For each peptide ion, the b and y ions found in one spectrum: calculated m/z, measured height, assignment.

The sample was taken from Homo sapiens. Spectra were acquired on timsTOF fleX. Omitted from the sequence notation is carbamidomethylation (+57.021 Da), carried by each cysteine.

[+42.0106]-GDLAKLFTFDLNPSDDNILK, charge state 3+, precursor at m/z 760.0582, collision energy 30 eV
<pre>
    (689.36,46) b12(2+)
    (781.40,100) b14(2+)
    (819.90,38) y14(2+)
    (876.45,51) y15(2+)
    (940.49,66) y16(2+)
</pre>

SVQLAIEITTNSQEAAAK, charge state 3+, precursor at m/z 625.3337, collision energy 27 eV
<pre>
    (428.25,72) b4
    (460.23,94) y9(2+)
    (489.27,10) y5
    (499.29,22) b5
    (510.75,77) y10(2+)
    (612.37,96) b6
    (617.33,45) y6
    (704.36,26) y7
    (723.88,68) y14(2+)
    (741.41,53) b7
    (780.42,51) y15(2+)
    (818.40,71) y8
    (844.45,76) y16(2+)
    (854.50,41) b8
    (919.45,100) y9
    (1020.50,50) y10
    (1133.58,46) y11
    (1375.71,14) y13
</pre>

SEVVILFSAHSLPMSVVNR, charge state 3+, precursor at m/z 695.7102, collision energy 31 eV
<pre>
    (316.15,32) b3
    (388.23,51) y3
    (401.72,19) y7(2+)
    (415.22,20) b4
    (487.30,26) y4
    (528.30,21) b5
    (570.30,46) y10(2+)
    (574.33,13) y5
    (641.39,17) b6
    (649.34,35) y12(2+)
    (705.37,36) y6
    (722.87,32) y13(2+)
    (756.40,34) b14(2+)
    (779.41,100) y14(2+)
    (802.42,25) y7
    (835.96,61) y15(2+)
    (849.45,4) b16(2+)
    (885.49,66) y16(2+)
    (915.51,16) y8
    (935.02,35) y17(2+)
    (946.52,19) b9
    (999.55,20) y18(2+)
    (1002.54,13) y9
    (1139.60,29) y10
    (1283.70,23) b12
</pre>

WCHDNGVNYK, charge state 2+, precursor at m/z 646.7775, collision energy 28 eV
<pre>
    (347.12,65) b2
    (424.22,55) y3
    (580.31,69) y5
    (599.20,100) b4
    (694.35,45) y6
    (713.25,68) b5
    (770.27,92) b6
    (809.38,79) y7
    (869.34,13) b7
    (946.44,69) y8
    (983.38,13) b8
    (1106.47,12) y9
    (1146.44,53) b9
</pre>

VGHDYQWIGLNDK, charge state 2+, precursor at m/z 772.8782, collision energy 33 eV
<pre>
    (262.14,29) y2
    (376.18,74) y3
    (409.18,59) b4
    (546.29,91) y5
    (659.37,100) y6
    (700.30,80) b6
    (845.45,76) y7
    (886.38,51) b7
    (999.47,50) b8
    (1169.57,46) b10
</pre>

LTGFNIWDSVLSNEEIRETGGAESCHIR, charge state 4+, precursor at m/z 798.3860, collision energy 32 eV
<pre>
    (419.23,65) b4
    (493.73,62) y9(2+)
    (533.27,23) b5
    (544.25,28) y10(2+)
    (646.36,10) b6
    (672.32,58) y5
    (686.82,14) y12(2+)
    (743.36,83) y13(2+)
    (801.37,10) y6
    (807.89,65) y14(2+)
    (832.44,82) b7
    (872.40,86) y7
    (872.41,75) y15(2+)
    (929.43,34) y8
    (929.43,82) y16(2+)
    (947.46,34) b8
    (972.95,75) y17(2+)
    (986.45,62) y9
    (1029.49,76) y18(2+)
    (1034.49,55) b9
    (1052.52,76) b18(2+)
    (1079.02,55) y19(2+)
    (1122.54,71) y20(2+)
    (1133.56,24) b10
    (1180.05,100) y21(2+)
    (1195.58,10) b22(2+)
    (1246.65,30) b11
</pre>

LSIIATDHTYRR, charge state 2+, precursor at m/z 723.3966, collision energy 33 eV
<pre>
    (314.21,75) b3
    (494.28,43) y3
    (714.40,100) b7
    (732.39,97) y5
    (847.42,87) y6
    (1019.50,15) y8
</pre>

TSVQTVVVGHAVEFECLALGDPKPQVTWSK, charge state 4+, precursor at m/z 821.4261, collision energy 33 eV
<pre>
    (147.11,8) y1
    (288.16,50) b3
    (416.21,60) b4
    (504.78,53) b10(2+)
    (517.26,57) b5
    (521.27,60) y4
    (535.80,71) y9(2+)
    (540.30,100) b11(2+)
    (589.83,46) b12(2+)
    (616.33,55) b6
    (620.34,61) y5
    (621.83,52) y11(2+)
    (654.35,55) b13(2+)
    (678.37,66) y12(2+)
    (713.89,45) y13(2+)
    (715.40,8) b7
    (770.43,19) y14(2+)
    (814.47,20) b8
    (845.45,36) y7
    (872.42,37) b16(2+)
    (914.97,75) y16(2+)
    (928.96,50) b17(2+)
    (964.48,58) b18(2+)
    (988.50,58) y17(2+)
    (1053.02,42) y18(2+)
    (1070.60,40) y9
    (1079.58,32) b11
    (1102.56,19) y19(2+)
    (1206.60,58) y21(2+)
</pre>

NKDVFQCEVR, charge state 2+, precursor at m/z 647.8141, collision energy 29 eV
<pre>
    (457.24,100) b4
    (563.26,53) y4
    (604.31,74) b5
    (691.32,60) y5
    (838.39,94) y6
    (937.46,71) y7
    (1021.44,32) b8
    (1052.48,32) y8
</pre>